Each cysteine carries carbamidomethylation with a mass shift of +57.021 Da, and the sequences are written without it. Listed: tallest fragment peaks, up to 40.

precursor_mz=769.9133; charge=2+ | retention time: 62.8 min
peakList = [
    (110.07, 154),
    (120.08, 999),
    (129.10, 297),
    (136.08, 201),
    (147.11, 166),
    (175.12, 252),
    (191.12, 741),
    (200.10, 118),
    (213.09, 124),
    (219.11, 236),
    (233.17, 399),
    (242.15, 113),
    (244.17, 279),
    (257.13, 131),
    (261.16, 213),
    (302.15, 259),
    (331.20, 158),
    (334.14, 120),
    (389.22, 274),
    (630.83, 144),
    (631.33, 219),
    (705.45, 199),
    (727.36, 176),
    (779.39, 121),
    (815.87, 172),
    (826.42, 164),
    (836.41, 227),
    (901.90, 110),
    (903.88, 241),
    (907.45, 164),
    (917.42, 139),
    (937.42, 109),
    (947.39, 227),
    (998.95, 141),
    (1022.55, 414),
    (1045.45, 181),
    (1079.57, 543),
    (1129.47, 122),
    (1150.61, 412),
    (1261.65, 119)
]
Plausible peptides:
- FLQAGPVVNTHMPK | 99%
Mods: none; Chemical formula: C70H111N19O18S; Theoretical neutral mass: 1537.8075 Da; Matched intensity: 51%; Protein: Splicing factor 3B subunit 4 (SF3B4, Q15427); Precursor neutral mass: 1537.812 Da; Specificity: one end was not made by the enzyme; Residues the ladder does not order: F1-L2, P6-V7, N9-M12
Labelled peaks:
H immonium 110.07
F immonium 120.08
y1-18 129.10
y1 147.11
internal-QA 200.10
a2 233.17
internal-LQ 242.15
y2 244.17
b2 261.16
y12-18^2 630.83
y12-17^2 631.33
y6 727.36
y7 826.42
y9 1022.55
y10 1079.57
y11 1150.61
y12-17 1261.65

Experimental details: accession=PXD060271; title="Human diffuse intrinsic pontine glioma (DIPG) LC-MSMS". Organism(s): Homo sapiens. The sample: material: cells; extract: anti-Flag immunoprecipitation. Proteins were cut into peptides with trypsin. Instrument = Q Exactive HF; fragmentation = HCD.